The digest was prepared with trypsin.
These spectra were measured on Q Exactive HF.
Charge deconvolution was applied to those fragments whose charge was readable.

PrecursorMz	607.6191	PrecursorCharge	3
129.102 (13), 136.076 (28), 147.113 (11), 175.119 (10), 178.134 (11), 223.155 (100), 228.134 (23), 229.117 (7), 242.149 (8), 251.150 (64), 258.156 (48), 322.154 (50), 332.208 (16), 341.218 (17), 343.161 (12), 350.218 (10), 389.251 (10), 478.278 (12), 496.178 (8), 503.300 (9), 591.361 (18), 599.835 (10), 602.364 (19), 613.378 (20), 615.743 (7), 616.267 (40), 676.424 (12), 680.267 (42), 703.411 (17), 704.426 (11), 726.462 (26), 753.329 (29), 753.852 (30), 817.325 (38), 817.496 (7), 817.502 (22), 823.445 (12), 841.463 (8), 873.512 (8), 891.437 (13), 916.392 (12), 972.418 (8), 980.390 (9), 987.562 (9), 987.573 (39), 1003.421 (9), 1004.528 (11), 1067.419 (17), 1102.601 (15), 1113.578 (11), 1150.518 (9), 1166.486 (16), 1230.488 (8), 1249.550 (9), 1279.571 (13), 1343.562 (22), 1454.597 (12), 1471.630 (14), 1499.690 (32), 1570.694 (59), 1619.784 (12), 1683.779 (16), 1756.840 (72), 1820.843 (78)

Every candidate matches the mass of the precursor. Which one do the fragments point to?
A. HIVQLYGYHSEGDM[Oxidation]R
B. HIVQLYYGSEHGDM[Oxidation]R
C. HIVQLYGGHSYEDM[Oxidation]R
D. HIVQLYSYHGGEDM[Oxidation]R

D, sequence HIVQLYSYHGGEDM[Oxidation]R. The counts of b and y ions that match are 14 for A, 14 for B, 14 for C and 19 for D.

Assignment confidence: almost certain, 99%
Peaks accounted for: Imm-Y 136.076 | y1 175.119 | a2 223.155 | int VQ 228.134 | int QL 242.149 | b2 251.150 | y2-CH4SO 258.156 | y2 322.154 | b3-H2O 332.208 | int IVQ 341.218 | b3 350.218 | b4 478.278 | b5 591.361 | y10²⁺ 615.743 | y6-CH4SO 616.267 | y6 680.267 | y7-CH4SO 753.329 | y7 817.325 | b7-H2O 823.445 | b7 841.463 | y8-CH4SO 916.392 | y8 980.390 | y9-CH4SO 1003.421 | b8 1004.528 | y9 1067.419 | y10-CH4SO 1166.486 | y10 1230.488 | y11-CH4SO 1279.571 | y11 1343.562 | y12-NH3 1454.597 | y12 1471.630 | b13 1499.690 | y13 1570.694 | y14-CH4SO 1619.784 | y14 1683.779 | precursor 1820.843